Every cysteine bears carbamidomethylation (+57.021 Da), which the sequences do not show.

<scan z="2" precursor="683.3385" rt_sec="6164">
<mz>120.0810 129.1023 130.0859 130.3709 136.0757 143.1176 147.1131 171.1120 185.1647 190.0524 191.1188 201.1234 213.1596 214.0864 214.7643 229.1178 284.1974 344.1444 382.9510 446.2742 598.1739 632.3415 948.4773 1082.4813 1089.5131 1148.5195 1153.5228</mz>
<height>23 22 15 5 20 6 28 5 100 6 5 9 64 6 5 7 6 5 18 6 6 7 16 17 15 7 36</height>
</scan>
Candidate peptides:
1. LVASSM[Oxidation]EGEWLK, probability 0.90
Modifications: oxidation on M6 | Precursor mass error: -1.6 ppm | Share of listed intensity explained: 68% | Bond coverage: 5 of 11
Matched peaks: {"185.1647": "a2", "213.1596": "b2", "1153.5228": "y10", "147.1131": "y1", "129.1023": "y1-H2O", "1082.4813": "y9", "130.0859": "y1-NH3", "632.3415": "y5", "143.1176": "VA-CO internal", "284.1974": "b3", "446.2742": "y3", "171.1120": "VA internal"}

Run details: Recorded for this sample: organism: Thalassiosira pseudonana; strain: CCMP1335; material: whole cells; treatment: zinc added (no cobalt); time: log phase; medium: EDTA-buffered trace metal seawater medium. The peptides result from digestion with trypsin. Mass spectrometer used: Q Exactive.